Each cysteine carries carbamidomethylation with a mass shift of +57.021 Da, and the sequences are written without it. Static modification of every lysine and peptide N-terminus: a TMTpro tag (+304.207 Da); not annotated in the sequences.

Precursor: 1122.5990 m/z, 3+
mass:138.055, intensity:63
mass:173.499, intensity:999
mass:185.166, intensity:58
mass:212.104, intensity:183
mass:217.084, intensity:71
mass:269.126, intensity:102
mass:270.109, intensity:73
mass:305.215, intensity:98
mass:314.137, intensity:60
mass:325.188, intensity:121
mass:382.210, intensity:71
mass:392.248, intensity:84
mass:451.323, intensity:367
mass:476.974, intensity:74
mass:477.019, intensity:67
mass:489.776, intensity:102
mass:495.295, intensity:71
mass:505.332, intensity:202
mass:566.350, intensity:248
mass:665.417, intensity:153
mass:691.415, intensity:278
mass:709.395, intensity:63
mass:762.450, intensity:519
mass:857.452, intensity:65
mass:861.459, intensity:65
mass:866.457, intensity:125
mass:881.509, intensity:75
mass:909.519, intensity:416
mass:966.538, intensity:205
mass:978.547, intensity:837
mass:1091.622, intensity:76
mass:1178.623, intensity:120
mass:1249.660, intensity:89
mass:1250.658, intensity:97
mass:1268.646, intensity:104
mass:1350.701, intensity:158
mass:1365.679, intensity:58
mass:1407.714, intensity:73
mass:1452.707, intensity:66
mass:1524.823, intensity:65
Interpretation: SIWAFGPDATGPNILVDDTLPSEVDK 99%
Modified residues: only the fixed ones
Molecular formula: C140[13C]14H239N31[15N]4O48
Matched intensity: 70%
Backbone bonds with an ion: 15 of 25
Source protein: 116 kDa U5 small nuclear ribonucleoprotein component (Eftud2, O08810)
Residues: 730-755
Order not shown by the fragments: P7-D8, P12-T19, P21-E23
Matched peaks: int. PN 212.104; int. DT 217.084; int. GPN 269.126; int. GPD 270.109; whole tag 305.215; int. PSE 314.137; int. PNI 325.188; int. GPNI 382.210; b(1) 392.248; y(1) 451.323; y(6)^2 489.776; b(2) 505.332; y(2) 566.350; y(3) 665.417; b(3) 691.415; b(4) 762.450; b(5) 909.519; b(6) 966.538; y(6) 978.547; y(7) 1091.622; b(8) 1178.623; b(9) 1249.660; b(9) isotope 1250.658; b(10) 1350.701; b(11) 1407.714

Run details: The material is from Mus musculus. Cleavage enzyme: trypsin. The measurements used Orbitrap Fusion as the mass spectrometer and HCD for fragmentation.